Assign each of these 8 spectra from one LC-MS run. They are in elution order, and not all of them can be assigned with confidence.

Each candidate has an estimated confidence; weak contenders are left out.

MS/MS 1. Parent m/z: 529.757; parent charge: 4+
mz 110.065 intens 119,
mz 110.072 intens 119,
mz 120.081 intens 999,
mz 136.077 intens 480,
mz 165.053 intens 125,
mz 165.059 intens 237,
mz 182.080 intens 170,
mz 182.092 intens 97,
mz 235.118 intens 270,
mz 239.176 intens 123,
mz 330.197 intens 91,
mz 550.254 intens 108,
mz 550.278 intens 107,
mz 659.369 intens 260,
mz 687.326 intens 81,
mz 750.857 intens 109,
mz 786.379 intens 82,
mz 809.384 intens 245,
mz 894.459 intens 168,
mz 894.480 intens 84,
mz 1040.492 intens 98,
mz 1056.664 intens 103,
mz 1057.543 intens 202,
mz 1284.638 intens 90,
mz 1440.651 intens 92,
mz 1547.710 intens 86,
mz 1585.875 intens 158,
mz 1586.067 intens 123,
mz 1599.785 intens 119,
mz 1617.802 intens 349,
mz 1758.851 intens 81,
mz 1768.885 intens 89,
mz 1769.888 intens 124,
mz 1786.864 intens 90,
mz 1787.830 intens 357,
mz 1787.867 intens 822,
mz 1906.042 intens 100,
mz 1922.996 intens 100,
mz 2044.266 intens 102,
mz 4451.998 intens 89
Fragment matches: y1 182.080, b2 235.118, b5 550.254, b6 687.326, b14 1617.802, b14++ 809.384, b16 1787.867, b16++ 894.459, b3-H2O 330.197, b14-H2O 1599.785, b16-H2O 1769.888, imm(H) 110.072, imm(F) 120.081, imm(Y) 136.077
Proposed sequence: HPISDHEATLRCWALGFY (45%); alternatively HPLSDHEATLRCWALGFY (45%)
Observed mass: 2114.999 Da

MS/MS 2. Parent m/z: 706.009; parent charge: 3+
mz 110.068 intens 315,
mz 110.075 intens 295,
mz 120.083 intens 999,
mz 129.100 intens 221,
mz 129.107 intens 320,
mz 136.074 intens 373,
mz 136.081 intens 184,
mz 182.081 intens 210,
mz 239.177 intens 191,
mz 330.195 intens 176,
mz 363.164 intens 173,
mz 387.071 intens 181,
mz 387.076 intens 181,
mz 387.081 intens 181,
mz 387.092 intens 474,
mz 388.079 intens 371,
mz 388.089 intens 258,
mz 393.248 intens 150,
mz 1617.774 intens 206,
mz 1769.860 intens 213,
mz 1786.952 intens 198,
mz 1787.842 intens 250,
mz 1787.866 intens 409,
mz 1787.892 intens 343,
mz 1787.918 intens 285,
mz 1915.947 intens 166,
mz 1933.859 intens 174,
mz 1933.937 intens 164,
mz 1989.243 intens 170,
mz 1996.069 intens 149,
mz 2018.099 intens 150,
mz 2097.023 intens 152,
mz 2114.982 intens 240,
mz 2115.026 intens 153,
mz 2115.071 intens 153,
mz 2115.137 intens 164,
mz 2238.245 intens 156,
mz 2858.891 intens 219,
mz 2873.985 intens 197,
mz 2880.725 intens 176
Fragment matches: y1 182.081, b14 1617.774, b16 1787.866, b3-H2O 330.195, b16-H2O 1769.860, a1 110.068, imm(F) 120.083, imm(Y) 136.074
Proposed sequence: HPISDHEATLRCWALGFY (30%); alternatively HPLSDHEATLRCWALGFY (30%)
Observed mass: 2115.005 Da

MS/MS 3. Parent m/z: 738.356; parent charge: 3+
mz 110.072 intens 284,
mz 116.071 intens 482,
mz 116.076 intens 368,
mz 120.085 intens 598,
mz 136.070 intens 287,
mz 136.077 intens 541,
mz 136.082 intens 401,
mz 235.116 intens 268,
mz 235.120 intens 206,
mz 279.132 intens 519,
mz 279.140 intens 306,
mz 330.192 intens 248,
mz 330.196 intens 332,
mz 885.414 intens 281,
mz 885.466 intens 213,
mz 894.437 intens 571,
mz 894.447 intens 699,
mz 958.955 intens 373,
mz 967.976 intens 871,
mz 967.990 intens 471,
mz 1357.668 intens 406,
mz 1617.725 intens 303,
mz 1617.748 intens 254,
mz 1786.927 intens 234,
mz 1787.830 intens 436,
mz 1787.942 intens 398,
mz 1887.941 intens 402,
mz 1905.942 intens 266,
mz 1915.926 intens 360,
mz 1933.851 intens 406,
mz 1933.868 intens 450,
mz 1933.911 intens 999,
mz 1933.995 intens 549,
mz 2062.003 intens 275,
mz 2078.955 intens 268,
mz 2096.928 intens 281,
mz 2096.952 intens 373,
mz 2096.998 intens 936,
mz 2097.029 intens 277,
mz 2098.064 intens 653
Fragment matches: y1 116.071, y2 279.132, b2 235.120, b14 1617.748, b16 1787.830, b16++ 894.437, b17++ 967.976, b18 2098.064, b3-H2O 330.192, b16-H2O++ 885.414, b17-H2O++ 958.955, imm(H) 110.072, imm(Y) 136.077
Proposed sequence: HPISDHEATLRCWALGFYP (45%); alternatively HPLSDHEATLRCWALGFYP (45%)
Observed mass: 2212.046 Da

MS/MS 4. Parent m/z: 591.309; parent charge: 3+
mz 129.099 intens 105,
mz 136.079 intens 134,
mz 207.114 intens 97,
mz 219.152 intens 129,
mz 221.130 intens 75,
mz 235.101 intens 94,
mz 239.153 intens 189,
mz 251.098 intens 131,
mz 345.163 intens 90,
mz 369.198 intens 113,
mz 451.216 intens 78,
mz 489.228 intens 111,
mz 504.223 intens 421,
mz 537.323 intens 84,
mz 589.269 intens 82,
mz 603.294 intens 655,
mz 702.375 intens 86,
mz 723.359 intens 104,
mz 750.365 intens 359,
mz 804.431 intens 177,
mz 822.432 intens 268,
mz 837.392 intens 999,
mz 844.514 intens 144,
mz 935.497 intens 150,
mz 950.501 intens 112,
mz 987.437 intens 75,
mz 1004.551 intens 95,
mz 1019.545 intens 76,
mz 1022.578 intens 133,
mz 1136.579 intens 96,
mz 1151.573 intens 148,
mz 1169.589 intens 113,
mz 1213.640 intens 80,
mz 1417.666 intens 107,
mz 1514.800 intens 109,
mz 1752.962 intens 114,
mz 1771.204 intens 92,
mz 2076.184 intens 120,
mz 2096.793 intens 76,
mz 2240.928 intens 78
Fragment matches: y4 504.223, y5 603.294, y6 750.365, y7 837.392, y8 950.501, y10 1136.579, y13 1514.800, b7 723.359, b8 822.432, b9 935.497, b10 1022.578, b11 1169.589, b8-H2O 804.431, b10-H2O 1004.551, b11-H2O 1151.573, SY internal 251.098
Proposed sequence: SGLSYKSVISFVCRPE (99%)
PTMs: none
Molecular formula: C79H126N20O24S
Calculated monoisotopic mass: 1770.8975 Da
Matched intensity: 63%
Observed mass: 1770.905 Da

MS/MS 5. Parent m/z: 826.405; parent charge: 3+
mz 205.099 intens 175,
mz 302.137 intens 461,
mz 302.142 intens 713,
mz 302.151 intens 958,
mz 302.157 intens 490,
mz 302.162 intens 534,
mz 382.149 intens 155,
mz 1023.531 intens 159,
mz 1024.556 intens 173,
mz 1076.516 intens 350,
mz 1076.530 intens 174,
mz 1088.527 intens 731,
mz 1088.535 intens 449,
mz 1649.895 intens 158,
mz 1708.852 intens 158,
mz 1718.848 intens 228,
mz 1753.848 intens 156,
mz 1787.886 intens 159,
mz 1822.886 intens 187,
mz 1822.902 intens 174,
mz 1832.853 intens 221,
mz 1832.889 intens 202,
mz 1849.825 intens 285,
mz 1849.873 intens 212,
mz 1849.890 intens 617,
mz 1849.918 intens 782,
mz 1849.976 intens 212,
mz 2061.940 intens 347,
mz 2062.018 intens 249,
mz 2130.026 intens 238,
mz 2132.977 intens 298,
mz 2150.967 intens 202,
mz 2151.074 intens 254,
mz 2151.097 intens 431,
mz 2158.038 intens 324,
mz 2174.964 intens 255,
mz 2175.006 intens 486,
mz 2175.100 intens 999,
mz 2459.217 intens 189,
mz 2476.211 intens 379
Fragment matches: y1 205.099, y2 302.151, y18++ 1076.516, b18 2062.018, b19++ 1088.535, b19-H2O 2158.038
Proposed sequence: LPDPSGQWRDTRVYGVFSNPW (60%)
Observed mass: 2476.193 Da

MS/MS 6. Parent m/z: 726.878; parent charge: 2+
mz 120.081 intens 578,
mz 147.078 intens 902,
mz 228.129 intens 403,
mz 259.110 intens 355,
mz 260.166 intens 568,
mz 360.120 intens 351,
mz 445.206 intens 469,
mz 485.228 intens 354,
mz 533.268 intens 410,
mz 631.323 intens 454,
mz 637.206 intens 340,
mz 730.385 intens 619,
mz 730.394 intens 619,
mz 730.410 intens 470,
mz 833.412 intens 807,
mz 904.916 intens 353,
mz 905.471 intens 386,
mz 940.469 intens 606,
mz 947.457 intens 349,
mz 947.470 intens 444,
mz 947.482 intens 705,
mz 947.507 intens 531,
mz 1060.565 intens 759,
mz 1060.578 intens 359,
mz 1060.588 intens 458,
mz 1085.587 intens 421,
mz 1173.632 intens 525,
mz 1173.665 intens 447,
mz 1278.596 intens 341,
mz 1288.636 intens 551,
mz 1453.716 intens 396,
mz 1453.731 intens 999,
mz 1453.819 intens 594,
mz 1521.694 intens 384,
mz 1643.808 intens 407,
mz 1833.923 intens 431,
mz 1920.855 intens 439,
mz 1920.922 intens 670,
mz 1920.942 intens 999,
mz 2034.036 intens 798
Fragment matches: b7 631.323, b8 730.410, b9 833.412, b12 1173.632, imm(F) 120.081
Proposed sequence: KSGTASVVCLLNNF (90%)
PTMs: none
Molecular formula: C63H105N17O20S
Calculated monoisotopic mass: 1451.7442 Da
Matched intensity: 13%
Observed mass: 1451.741 Da

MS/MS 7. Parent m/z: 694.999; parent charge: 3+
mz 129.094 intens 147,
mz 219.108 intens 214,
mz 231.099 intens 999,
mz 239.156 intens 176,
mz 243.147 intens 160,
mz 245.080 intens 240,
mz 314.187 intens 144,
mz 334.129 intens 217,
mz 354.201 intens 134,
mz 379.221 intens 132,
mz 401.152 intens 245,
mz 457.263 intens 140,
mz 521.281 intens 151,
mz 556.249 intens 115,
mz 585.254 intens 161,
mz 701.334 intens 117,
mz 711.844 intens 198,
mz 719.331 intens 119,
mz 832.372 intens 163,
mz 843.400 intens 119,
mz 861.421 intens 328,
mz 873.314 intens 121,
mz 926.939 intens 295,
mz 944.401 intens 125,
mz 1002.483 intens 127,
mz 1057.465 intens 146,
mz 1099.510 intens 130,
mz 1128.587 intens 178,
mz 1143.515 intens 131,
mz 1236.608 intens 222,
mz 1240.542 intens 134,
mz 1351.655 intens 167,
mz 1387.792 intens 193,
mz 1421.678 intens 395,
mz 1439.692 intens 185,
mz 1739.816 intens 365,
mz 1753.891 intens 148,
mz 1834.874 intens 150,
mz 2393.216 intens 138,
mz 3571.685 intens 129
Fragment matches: y2 231.099, b2 219.108, b3 334.129, b9 1099.510, b10 1236.608, b12++ 711.844, b15 1739.816, b16++ 926.939, b15-H2O++ 861.421, b16-H2O 1834.874
Proposed sequence: AFDEKLFTFHADICTLPD (90%)
PTMs: none
Molecular formula: C96H139N21O29S
Calculated monoisotopic mass: 2081.9768 Da
Matched intensity: 39%
Observed mass: 2081.975 Da

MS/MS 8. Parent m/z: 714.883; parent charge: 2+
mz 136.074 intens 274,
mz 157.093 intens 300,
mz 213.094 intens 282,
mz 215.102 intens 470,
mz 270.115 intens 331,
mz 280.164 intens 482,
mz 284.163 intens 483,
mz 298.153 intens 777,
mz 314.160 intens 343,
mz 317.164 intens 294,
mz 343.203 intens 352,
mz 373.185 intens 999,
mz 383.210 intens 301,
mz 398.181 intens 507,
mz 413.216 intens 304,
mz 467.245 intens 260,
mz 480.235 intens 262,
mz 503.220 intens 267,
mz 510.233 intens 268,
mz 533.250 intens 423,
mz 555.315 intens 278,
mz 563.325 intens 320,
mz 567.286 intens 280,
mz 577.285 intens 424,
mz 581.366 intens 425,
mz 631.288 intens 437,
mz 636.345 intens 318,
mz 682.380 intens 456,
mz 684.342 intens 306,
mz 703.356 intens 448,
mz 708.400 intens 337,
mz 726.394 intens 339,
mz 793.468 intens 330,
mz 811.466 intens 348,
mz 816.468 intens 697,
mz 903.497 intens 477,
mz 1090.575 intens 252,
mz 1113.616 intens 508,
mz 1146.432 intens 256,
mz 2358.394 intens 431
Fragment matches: y6 533.250, y8 703.356, y9 816.468, y10 903.497, y12 1113.616, b2 215.102, b4 413.216, b7 726.394, b7-H2O 708.400, PLSLGI internal 581.366
Proposed sequence: DVTPLSLGIETAGGV (99%)
PTMs: none
Molecular formula: C62H105N15O23
Calculated monoisotopic mass: 1427.7508 Da
Matched intensity: 28%
Observed mass: 1427.751 Da

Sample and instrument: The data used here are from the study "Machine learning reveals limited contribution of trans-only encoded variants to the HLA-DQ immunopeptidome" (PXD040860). The analysed material came from Homo sapiens. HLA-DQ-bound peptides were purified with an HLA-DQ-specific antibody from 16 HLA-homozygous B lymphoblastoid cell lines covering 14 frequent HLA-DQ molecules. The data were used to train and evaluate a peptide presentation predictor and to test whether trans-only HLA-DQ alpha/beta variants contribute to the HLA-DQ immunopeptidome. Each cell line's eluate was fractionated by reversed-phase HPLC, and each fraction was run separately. Sample details: run type: fraction series; strain: IHW09052; material: HLA-homozygous B lymphoblastoid cells; medium: RPMI with 15% fetal bovine serum and sodium pyruvate; extract: HLA-DQ-bound peptides (SPVL3 antibody affinity eluate); fraction: RP-HPLC fraction 25. Protease treatment was omitted before the peptides were measured. Acquisition was done on TripleTOF 5600.